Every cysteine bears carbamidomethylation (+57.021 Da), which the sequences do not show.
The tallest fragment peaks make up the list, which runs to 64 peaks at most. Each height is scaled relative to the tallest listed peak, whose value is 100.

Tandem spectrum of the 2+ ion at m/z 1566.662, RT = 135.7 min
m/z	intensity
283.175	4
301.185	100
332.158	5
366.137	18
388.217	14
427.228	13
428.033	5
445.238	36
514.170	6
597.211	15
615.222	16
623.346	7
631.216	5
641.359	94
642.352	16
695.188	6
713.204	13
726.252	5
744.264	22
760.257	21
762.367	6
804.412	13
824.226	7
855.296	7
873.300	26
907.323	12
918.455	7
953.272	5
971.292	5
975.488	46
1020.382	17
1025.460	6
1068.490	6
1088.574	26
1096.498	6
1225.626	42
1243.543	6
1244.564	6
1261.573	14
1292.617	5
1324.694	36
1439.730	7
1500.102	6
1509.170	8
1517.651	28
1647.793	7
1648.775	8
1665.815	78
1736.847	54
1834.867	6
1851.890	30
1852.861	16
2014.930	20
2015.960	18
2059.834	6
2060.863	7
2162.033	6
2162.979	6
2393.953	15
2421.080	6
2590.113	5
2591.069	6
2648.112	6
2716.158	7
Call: [Acetyl]-ASES[Phospho]DTEEFYDAPEDVHLGGGYPVGSPGK 50% or [Acetyl]-AS[Phospho]ESDTEEFYDAPEDVHLGGGYPVGSPGK 35% or [Acetyl]-ASESDT[Phospho]EEFYDAPEDVHLGGGYPVGSPGK 15%
Same sequence; the site is what is uncertain.
From protein: WD repeat-containing protein 44 (WDR44, H9ZAC9)
Protein positions: 2-30
Organism: Macaca mulatta
Observed mass: 3131.309 Da
Fragment assignments, taking the likeliest candidate:
y3-H2O 283.175
y3 301.185
y4 388.217
y5-H2O 427.228
y5 445.238
b5-H3PO4 514.170
b6-H3PO4 615.222
y7-H2O 623.346
y7 641.359
b6-H2O 695.188
b6 713.204
b7-H3PO4 744.264
y8 804.412
b7-H2O 824.226
b8-H3PO4 873.300
y10 918.455
b8-H2O 953.272
b8 971.292
y11 975.488
b9-H3PO4 1020.382
y12 1088.574
y13 1225.626
y14 1324.694
y15 1439.730
p-H3PO4++ 1517.651
y17-H2O 1647.793
y17-NH3 1648.775
y17 1665.815
y18 1736.847
y19-NH3 1834.867
y19 1851.890
y20 2014.930
b18-H3PO4 2059.834
y21 2162.033
b22-H3PO4 2393.953
b24-H3PO4 2590.113

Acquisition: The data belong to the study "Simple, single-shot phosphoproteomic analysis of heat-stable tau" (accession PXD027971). The study's record names Macaca mulatta and Rattus norvegicus. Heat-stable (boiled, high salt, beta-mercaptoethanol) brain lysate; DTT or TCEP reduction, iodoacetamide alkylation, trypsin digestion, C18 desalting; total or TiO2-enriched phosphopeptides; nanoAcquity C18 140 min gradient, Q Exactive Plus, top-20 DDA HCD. Sample details: material: dorsolateral prefrontal cortex; time: 25.3 years of age; age group: aged; extract: heat-stable fraction, TiO2 phosphopeptide enrichment. Protein cleavage by trypsin.